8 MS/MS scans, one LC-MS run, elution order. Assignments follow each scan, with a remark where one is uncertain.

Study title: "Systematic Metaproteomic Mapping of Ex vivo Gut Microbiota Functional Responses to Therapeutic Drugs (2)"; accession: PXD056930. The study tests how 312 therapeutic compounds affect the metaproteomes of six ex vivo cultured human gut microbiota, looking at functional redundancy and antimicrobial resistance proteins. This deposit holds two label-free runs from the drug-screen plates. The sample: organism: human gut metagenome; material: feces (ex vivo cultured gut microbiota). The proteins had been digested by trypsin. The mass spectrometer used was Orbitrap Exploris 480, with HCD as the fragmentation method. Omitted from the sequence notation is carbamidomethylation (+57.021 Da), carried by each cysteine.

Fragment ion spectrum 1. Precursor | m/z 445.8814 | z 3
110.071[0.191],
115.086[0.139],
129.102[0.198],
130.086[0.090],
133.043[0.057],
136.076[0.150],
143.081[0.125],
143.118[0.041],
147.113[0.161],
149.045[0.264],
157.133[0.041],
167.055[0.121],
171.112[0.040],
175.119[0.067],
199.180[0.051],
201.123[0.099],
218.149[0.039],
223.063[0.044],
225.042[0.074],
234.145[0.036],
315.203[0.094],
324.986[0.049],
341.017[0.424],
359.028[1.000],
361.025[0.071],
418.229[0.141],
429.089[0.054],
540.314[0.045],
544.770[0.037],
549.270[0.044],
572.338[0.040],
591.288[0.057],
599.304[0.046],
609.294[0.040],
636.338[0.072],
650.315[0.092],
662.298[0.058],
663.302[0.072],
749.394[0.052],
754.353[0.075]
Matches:
1. TPQCHLTSTYK (confidence 0.60)
Peak annotations: y1 147.113, y5 599.304, y1-H2O 129.102, y1-NH3 130.086, y10-NH3++ 609.294, a2 171.112, immonium H 110.071, immonium C(cam) 133.043, immonium Y 136.076

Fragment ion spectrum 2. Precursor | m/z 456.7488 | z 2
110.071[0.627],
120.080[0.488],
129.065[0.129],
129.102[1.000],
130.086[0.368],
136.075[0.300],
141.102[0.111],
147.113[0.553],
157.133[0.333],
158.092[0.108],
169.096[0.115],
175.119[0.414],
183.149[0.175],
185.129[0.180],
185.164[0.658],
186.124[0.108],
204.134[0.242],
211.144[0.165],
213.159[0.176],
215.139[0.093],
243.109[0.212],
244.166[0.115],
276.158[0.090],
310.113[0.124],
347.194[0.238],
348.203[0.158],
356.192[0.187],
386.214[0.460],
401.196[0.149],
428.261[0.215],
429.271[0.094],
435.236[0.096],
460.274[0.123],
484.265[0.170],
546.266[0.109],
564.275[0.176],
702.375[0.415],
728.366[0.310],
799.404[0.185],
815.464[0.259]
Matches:
1. LAGGIDPNR (confidence 0.95)
Formula: C38H65N13O13
Calculated mass: 911.4825 Da
Matched intensity: 19%
Peak annotations: y1 175.119, y3 386.214, y7 728.366, y8 799.404, b2 185.129, y1-NH3 158.092, a2 157.133

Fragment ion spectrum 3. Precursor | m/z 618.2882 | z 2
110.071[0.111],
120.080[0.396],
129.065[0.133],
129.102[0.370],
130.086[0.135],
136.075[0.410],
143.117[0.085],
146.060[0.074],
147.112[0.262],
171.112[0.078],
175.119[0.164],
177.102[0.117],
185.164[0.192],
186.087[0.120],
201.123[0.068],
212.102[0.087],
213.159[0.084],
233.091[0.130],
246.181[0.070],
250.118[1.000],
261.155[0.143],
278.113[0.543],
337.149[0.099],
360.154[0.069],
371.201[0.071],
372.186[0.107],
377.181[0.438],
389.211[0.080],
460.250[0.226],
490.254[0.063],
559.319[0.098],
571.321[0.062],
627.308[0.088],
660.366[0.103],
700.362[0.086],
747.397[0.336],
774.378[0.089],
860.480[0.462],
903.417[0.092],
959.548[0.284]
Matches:
1. GAGFEFHDEVK (confidence 0.99)
Formula: C56H78N14O18
Calculated mass: 1234.5619 Da
Matched intensity: 25%
Peak annotations: y1 147.112, y2 246.181, y4 490.254, y5 627.308, y6 774.378, y7 903.417, b2 129.065, b3 186.087, y1-H2O 129.102, y1-NH3 130.086, immonium H 110.071, immonium F 120.080

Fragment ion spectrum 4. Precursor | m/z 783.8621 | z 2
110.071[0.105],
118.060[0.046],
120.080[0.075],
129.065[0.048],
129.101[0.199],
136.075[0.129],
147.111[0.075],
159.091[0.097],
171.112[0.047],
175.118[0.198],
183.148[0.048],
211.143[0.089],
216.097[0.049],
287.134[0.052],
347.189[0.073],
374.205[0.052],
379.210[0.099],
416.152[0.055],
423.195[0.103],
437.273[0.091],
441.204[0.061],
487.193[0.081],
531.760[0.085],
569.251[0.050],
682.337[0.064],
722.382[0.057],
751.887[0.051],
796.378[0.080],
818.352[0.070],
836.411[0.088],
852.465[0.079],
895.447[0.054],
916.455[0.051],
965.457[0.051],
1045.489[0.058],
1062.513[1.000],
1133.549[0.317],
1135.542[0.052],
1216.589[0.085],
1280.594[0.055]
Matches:
1. GAGTM(ox)APENTLEGFR (confidence 0.99)
Formula: C65H103N19O24S
Calculated mass: 1565.7144 Da
Matched intensity: 60%
Peak annotations: y1 175.118, y3 379.210, y6 722.382, y7 836.411, y8 965.457, y9 1062.513, y9++ 531.760, y10 1133.549, y11 1280.594, b2 129.065, b4 287.134, y9-NH3 1045.489, y11-CH4SO 1216.589, b5-H2O 416.152, b6-CH4SO 441.204, b6-H2O 487.193, internal NT 216.097, immonium F 120.080

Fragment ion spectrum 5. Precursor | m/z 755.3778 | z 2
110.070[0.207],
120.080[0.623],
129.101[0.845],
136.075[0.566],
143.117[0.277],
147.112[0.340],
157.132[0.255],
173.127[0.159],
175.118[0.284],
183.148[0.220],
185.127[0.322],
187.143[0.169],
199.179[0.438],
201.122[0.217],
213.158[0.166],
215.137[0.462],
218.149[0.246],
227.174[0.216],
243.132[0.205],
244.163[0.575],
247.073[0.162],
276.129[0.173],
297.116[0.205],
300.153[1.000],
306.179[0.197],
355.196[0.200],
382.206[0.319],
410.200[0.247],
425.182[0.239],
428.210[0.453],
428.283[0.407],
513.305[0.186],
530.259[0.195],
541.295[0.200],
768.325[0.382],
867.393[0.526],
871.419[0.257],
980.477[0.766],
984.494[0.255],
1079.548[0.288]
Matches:
1. LADMVIVSCGGYPK (confidence 0.99)
Formula: C66H108N16O20S2
Calculated mass: 1508.7367 Da
Matched intensity: 45%
Peak annotations: y1 147.112, y2 244.163, y7 768.325, y8 867.393, y9 980.477, y10 1079.548, b2 185.127, b3 300.153, b5 530.259, y1-H2O 129.101, a2 157.132, immonium Y 136.075

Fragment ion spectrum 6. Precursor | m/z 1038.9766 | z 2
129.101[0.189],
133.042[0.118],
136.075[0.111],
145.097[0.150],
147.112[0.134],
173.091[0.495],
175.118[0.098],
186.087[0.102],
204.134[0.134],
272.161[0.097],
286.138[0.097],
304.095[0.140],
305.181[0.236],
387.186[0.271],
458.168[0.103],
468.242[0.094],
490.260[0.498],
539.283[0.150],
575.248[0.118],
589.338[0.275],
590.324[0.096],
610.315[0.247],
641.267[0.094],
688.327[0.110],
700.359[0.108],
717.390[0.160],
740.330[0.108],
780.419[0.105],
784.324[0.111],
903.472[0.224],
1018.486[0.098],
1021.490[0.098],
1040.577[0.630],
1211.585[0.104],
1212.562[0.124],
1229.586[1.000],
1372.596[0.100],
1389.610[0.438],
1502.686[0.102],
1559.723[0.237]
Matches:
1. TAVDMGLCPNDWQVGQTGK (confidence 0.99)
Formula: C87H137N25O30S2
Calculated mass: 2075.9405 Da
Matched intensity: 77%
Peak annotations: y1 147.112, y2 204.134, y3 305.181, y5 490.260, y6 589.338, y7 717.390, y8 903.472, y9 1018.486, y11 1229.586, y12 1389.610, y13 1502.686, y14 1559.723, b2 173.091, b3 272.161, b4 387.186, b6 575.248, b7 688.327, y1-H2O 129.101, y7-NH3 700.359, y11-H2O 1211.585, y11-NH3 1212.562, y12-NH3 1372.596, a2 145.097, internal GQ 186.087, internal AVD 286.138, internal DMG 304.095, internal PNDWQ 641.267, internal PNDWQV 740.330, immonium C(cam) 133.042

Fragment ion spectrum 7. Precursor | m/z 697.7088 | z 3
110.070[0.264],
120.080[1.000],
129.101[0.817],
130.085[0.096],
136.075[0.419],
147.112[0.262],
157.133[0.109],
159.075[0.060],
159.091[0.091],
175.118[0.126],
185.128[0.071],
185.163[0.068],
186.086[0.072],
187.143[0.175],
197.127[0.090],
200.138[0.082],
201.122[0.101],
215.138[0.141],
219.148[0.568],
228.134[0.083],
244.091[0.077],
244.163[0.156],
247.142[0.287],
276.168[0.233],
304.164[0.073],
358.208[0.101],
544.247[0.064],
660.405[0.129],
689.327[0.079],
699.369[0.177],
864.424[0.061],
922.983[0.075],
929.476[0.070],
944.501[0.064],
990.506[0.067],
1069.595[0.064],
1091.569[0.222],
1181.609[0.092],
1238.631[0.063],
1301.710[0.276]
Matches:
1. VFAYATHPIFSGNAIQNIK (confidence 0.90)
Formula: C98H147N25O26
Calculated mass: 2090.0949 Da
Matched intensity: 68%
Peak annotations: y1 147.112, y9 944.501, y10 1091.569, y12 1301.710, y17++ 922.983, b2 247.142, y1-H2O 129.101, y1-NH3 130.085, a2 219.148, internal AI-CO 157.133, internal AI 185.128, internal NA 186.086, internal NI-CO 200.138, internal NI 228.134, internal PIF 358.208, immonium H 110.070, immonium F 120.080, immonium Y 136.075

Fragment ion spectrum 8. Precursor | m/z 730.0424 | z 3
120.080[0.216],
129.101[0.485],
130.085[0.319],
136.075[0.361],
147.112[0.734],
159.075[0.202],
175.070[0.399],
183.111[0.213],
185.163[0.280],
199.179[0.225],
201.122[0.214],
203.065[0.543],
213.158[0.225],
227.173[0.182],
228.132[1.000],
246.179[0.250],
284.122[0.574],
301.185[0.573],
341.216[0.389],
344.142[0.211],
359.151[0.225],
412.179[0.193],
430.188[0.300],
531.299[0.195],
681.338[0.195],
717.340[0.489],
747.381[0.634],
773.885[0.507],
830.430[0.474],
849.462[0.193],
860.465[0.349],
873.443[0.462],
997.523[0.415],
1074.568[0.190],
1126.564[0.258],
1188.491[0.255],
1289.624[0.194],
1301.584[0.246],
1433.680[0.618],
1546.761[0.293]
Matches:
1. DSVGAVILGSYEHISEGDLVK (confidence 0.99)
Formula: C96H154N24O34
Calculated mass: 2187.1059 Da
Matched intensity: 79%
Peak annotations: y1 147.112, y2 246.179, y7 747.381, y8 860.465, y9 997.523, y10 1126.564, y11 1289.624, y13 1433.680, y13++ 717.340, y14 1546.761, y14++ 773.885, y15++ 830.430, b2 203.065, b4 359.151, b5 430.188, y1-H2O 129.101, y1-NH3 130.085, b3-H2O 284.122, b5-H2O 412.179, a2 175.070, internal IS-H2O 183.111, internal VI-CO 185.163, internal IL-CO 199.179, internal IS 201.122, internal VI 213.158, internal IL 227.173, internal VGA 228.132, internal GAVI 341.216, immonium Y 136.075